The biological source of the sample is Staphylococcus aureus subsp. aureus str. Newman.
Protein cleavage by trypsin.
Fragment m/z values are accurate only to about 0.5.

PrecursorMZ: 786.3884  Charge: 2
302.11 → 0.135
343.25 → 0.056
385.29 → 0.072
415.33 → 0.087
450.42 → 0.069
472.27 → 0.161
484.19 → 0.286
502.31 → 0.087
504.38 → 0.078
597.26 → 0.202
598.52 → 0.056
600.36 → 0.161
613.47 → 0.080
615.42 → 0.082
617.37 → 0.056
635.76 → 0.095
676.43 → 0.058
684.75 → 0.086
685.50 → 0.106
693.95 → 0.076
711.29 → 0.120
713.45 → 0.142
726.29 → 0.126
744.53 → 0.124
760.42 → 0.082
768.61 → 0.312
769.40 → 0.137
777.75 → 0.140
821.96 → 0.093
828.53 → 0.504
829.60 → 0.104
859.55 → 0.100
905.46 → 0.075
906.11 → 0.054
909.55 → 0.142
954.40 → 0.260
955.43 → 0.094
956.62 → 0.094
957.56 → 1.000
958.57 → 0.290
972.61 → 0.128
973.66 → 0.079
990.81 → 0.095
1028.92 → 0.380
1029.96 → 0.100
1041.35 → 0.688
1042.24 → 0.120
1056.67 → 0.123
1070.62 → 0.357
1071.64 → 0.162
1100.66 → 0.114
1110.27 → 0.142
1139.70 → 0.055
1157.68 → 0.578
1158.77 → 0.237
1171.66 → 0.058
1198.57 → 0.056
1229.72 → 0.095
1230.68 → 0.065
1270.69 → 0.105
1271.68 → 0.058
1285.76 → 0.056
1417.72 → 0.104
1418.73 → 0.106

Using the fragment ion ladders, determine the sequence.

With a charge of 2+, the precursor at m/z 786.3884 amounts to 1570.762 Da as a neutral molecule.

For the y series, read from the C-terminus and start from water plus a proton (19.018):
y 343.25: +324.23 = a stretch of undetermined residues
y 472.27: +129.02 = E
y 600.36: +128.09 = K/Q
y 713.45: +113.09 = L/I
y 828.53: +115.08 = D
y 957.56: +129.03 = E
y 1070.62: +113.06 = L/I
y 1157.68: +87.06 = S
y 1270.69: +113.01 = L/I
Remainder from the last y ion to MH+: 301.08 = a gap that could be D + W

From a start of one proton (1.007), the b ions read from the N-terminal end:
b 302.11: +301.10 = a gap that could be D + W
b 415.33: +113.22 = L/I
b 502.31: +86.98 = S
b 615.42: +113.11 = L/I
b 744.53: +129.11 = E
b 859.55: +115.02 = D
b 972.61: +113.06 = L/I
b 1100.66: +128.05 = K/Q
b 1229.72: +129.06 = E
b 1417.72: +188.00 = a gap that could be G + M, or S + T
What remains between the final b ion and the whole peptide (MH+, less water)? 136.04 = a stretch of undetermined residues

What the steps support is [301.10 Da]LSLEDL(K/Q)E[188.00 Da][136.04 Da]; they leave the rest open. L = Leu or Ile.

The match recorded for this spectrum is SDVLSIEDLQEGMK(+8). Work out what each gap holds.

301.10 Da is SDV, whose residues add up to 301.127.
188.00 Da is GM, whose residues add up to 188.062.
136.04 Da is K(+8), whose residues add up to 136.109.
Peptide mass: 1570.764 Da (calculated).

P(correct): 0.99
Labelled peaks: 302.11 -> b3, 343.25 -> y3, 415.33 -> b4, 472.27 -> y4, 502.31 -> b5, 600.36 -> y5, 615.42 -> b6, 676.43 -> y12-H2O²⁺, 685.50 -> y12²⁺, 713.45 -> y6, 744.53 -> b7, 777.75 -> precursor-H2O²⁺, 828.53 -> y7, 829.60 -> y7 M+1, 859.55 -> b8, 957.56 -> y8, 958.57 -> y8 M+1, 972.61 -> b9, 973.66 -> b9 M+1, 1070.62 -> y9, 1071.64 -> y9 M+1, 1100.66 -> b10, 1139.70 -> y10-H2O, 1157.68 -> y10, 1158.77 -> y10 M+1, 1229.72 -> b11, 1230.68 -> b11 M+1, 1270.69 -> y11, 1271.68 -> y11 M+1, 1417.72 -> b13, 1418.73 -> b13 M+1